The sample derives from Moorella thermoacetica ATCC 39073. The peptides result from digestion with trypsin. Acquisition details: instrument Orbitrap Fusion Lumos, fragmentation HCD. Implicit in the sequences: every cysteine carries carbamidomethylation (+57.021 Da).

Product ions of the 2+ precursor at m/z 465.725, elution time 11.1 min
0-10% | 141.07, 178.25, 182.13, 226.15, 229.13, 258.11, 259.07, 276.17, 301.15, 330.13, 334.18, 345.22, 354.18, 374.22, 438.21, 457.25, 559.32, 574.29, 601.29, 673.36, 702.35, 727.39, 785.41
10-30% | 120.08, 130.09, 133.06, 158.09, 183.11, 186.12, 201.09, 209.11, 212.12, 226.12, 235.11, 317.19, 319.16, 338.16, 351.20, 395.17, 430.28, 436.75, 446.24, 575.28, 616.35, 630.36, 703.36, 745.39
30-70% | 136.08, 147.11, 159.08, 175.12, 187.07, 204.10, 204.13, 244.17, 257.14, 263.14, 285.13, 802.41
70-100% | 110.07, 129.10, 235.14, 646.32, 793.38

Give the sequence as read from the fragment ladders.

The precursor m/z of 465.725 at charge 2+ translates to a neutral mass of 929.435 Da.

y ladder, starting at 19.018 for water plus a proton, read from the C-terminus:
y1 175.12: +156.10 = R
y3 317.19: +142.07 = a mass that would fit A + A
y4 446.24: +129.05 = E
y5 575.28: +129.04 = E
y6 646.32: +71.04 = A
y7 793.38: +147.06 = F
End of the y ladder to MH+: 137.06 = H

Together the steps give HFAEE<142.07>R, with each open stretch written as its mass.

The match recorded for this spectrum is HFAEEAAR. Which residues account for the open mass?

142.07: AA, 142.074 by calculation
Whole peptide: calculated 929.436 Da, measured 929.435.

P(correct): 99%
What each peak is:
ion	m/z
immonium H	110.07
immonium F	120.08
y(1)-NH3	158.09
y(1)	175.12
y(2)-NH3	229.13
a(2)	257.14
b(2)	285.13
y(3)	317.19
int AEE	330.13
b(3)-H2O	338.16
y(4)	446.24
y(5)	575.28
y(6)	646.32
y(7)	793.38